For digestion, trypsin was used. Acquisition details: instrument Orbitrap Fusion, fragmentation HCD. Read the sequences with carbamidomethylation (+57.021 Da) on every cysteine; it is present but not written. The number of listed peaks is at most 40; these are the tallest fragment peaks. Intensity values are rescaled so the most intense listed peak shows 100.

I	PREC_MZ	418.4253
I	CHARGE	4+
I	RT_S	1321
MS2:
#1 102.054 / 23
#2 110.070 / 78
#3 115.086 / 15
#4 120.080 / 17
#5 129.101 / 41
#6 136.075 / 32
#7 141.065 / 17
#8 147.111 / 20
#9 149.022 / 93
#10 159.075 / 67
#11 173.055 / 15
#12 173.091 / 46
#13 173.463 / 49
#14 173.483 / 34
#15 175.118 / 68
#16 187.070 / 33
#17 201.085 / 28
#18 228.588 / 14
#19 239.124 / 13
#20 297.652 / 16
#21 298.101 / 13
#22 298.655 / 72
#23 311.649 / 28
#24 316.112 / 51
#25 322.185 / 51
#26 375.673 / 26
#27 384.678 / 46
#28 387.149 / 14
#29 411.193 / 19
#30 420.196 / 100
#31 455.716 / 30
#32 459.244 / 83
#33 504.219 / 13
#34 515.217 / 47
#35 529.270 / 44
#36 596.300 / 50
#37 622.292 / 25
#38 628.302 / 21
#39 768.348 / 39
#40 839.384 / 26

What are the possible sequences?
#1 AEDASGDDAAGDHHFR (prob. 99%)

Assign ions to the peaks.
y1+ 175.118 | y2+ 322.185 | y3+ 459.244 | y4+ 596.300 | y4++ 298.655 | y6+ 768.348 | y6++ 384.678 | y7+ 839.384 | y7++ 420.196 | y8++ 455.716 | b2+ 201.085 | b3+ 316.112 | b4+ 387.149 | y6-H2O++ 375.673 | y7-H2O++ 411.193 | y9-H2O++ 504.219 | b3-H2O+ 298.101 | a2+ 173.091 | int(AS-H2O) 141.065 | int(AS) 159.075 | int(GD) 173.055 | int(DA) 187.070 | Imm-E 102.054 | Imm-H 110.070 | Imm-F 120.080

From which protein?
Plasminogen activator inhibitor 1 RNA-binding-like isoform X1 (ROHU_003693, A0A498NU78), residues 298 to 313 (other genes whose proteins hold it: 1).

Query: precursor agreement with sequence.
That is an error of +0.2 ppm, since the calculated m/z is 418.4252.

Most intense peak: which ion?
m/z 420.196, ion y7++, the last 7 residues (AGDHHFR), charge 2+.